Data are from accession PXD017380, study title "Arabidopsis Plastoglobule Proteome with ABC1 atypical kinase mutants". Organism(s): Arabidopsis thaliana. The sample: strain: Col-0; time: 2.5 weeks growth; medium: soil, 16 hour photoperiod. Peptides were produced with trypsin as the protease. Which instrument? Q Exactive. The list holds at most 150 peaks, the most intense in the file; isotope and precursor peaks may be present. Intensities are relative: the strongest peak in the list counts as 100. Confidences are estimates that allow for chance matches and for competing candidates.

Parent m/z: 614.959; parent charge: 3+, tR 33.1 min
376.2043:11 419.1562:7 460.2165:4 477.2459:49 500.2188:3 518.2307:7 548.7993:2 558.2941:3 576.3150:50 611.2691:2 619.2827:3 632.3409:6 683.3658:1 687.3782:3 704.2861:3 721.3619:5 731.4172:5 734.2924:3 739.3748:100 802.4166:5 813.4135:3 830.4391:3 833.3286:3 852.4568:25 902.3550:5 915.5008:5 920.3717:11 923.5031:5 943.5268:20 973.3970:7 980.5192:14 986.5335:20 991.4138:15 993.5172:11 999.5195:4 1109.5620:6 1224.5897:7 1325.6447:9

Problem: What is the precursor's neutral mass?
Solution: Evaluating 3 × (m/z − 1.00728) gives 1841.855 Da.

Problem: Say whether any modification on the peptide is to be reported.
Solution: Nope.

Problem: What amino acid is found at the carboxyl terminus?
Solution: Arginine (R)

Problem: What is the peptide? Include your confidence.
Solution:
- SAEMVTDEGAIYVTSNR [very strong, 99%]

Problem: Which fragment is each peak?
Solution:
419.1562 b4
460.2165 y4-NH3
477.2459 y4
500.2188 b5-H2O
518.2307 b5
558.2941 y5-H2O
576.3150 y5
619.2827 b6
721.3619 y6-H2O
734.2924 b7
739.3748 y6
852.4568 y7
902.3550 b9-H2O
920.3717 b9
923.5031 y8
973.3970 b10-H2O
980.5192 y9
991.4138 b10
1109.5620 y10
1224.5897 y11
1325.6447 y12

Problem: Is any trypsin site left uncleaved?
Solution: Missed sites: 0.